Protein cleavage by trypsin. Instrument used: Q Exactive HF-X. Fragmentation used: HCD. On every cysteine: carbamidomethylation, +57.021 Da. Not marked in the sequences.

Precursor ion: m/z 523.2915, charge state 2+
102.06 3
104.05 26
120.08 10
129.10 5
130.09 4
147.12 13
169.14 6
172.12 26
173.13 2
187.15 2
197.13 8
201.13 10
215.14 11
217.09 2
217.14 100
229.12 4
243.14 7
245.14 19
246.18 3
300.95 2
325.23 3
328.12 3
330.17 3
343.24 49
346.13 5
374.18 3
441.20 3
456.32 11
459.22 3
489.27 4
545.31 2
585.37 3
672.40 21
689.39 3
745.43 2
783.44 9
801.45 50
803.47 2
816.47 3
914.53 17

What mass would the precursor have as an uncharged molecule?
The calculation (m/z − 1.00728) × 2 returns 1044.568 Da.

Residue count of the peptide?
Length: 9 residues.

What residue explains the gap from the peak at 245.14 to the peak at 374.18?
Here the gap is 129.04, a match for glutamate (E) with its residue mass of 129.04.

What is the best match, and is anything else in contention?
1. MLESELPVK [0.99]

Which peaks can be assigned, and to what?
a(2) = 217.14; y(7) = 801.45; y(3) = 343.24; imm M = 104.05; y(6) = 672.40; b(2) = 245.14; y(8) = 914.53; y(1) = 147.12; y(4) = 456.32; int. LE-CO = 215.14; y(7)-H2O = 783.44; int. PV = 197.13; int. LE = 243.14; int. PV-CO = 169.14; y(1)-H2O = 129.10; int. ESE = 346.13; y(1)-NH3 = 130.09; int. LESE = 459.22; y(5) = 585.37; int. ESE-H2O = 328.12; imm E = 102.06; b(3) = 374.18; y(2) = 246.18; y(3)-H2O = 325.23; int. LES = 330.17; int. ES = 217.09

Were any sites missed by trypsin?
No site was missed.